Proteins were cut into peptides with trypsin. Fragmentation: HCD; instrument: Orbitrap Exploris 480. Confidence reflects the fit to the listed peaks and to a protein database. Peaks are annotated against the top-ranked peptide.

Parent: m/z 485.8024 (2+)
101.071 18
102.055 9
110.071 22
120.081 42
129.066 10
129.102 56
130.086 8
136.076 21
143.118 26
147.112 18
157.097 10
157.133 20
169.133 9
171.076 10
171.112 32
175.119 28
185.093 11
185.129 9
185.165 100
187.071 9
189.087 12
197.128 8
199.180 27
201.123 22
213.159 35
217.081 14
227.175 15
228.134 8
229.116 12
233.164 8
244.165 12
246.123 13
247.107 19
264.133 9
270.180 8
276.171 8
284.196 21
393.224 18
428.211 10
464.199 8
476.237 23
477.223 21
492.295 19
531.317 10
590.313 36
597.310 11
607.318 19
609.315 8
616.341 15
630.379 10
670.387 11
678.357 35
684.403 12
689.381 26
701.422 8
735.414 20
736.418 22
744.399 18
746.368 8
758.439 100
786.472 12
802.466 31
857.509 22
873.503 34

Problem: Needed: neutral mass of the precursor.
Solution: In daltons, 969.590, from (m/z − 1.00728) × 2.

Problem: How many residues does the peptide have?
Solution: Length: 10 residues.

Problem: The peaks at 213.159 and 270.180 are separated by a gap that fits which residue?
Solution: The gap is 57.021, which matches glycine (G), residue mass 57.021.

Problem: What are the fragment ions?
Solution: y1 = 147.112; y5 = 531.317; y6 = 630.379; y7 = 701.422; y8 = 758.439; y9 = 857.509; b2 = 213.159; b3 = 270.180; y1-H2O = 129.102; y1-NH3 = 130.086; y2-NH3 = 201.123; a2 = 185.165; internal VGA = 228.134; imm E = 102.055

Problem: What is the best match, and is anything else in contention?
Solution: IVGAVAEIAK (99%)
Likely co-fragmented peptide: VALVLGSEGK, charge 2, m/z 486.79; its peaks: b2 = 171.112; b3 = 284.196; y6 = 590.313; y7 = 689.381; y8 = 802.466; y9 = 873.503